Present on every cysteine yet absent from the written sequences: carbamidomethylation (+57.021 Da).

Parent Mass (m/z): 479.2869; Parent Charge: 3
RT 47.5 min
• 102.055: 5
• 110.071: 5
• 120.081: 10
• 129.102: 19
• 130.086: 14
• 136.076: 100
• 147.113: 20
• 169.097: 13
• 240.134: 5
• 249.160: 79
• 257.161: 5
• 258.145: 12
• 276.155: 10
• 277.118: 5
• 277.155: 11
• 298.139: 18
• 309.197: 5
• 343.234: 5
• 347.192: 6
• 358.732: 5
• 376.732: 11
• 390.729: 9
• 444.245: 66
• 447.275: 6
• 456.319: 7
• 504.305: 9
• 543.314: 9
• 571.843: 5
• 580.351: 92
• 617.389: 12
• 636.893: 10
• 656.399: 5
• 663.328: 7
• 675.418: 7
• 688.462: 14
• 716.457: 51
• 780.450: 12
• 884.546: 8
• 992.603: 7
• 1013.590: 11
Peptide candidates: {"YLPRLHLVPAEK": "very strong, 99%"}
Calculated monoisotopic mass: 1434.8347 Da | Intensity explained: 85% | Cleavages seen: 8 of 11 | Protein match: MAX gene-associated protein (MGA, Q8IWI9) | Taxon: Homo sapiens | Measured neutral mass: 1434.839 Da | Order not shown by the fragments: P3-H6
Fragment matches: 147.113: y1, 276.155: y2, 347.192: y3, 444.245: y4, 543.314: y5, 656.399: y6, 580.351: y10 2+, 636.893: y11 2+, 277.155: b2, 780.450: b6, 390.729: b6 2+, 447.275: b7 2+, 992.603: b8, 129.102: y1-H2O, 130.086: y1-NH3, 258.145: y2-H2O, 571.843: b10-H2O 2+, 249.160: a2, 169.097: PA internal, 298.139: PAE internal, 504.305: PRLH internal, 617.389: PRLHL internal, 716.457: PRLHLV internal, 102.055: immonium E, 110.071: immonium H, 136.076: immonium Y

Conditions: Source species: Homo sapiens. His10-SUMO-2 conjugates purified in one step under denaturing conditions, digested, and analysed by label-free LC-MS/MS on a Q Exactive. Experimental condition: strain: U2OS; treatment: hydroxyurea; time: 2 h; extract: His10-SUMO-2 conjugate purification (denaturing). The proteins underwent trypsin digestion. Fragmentation method: HCD.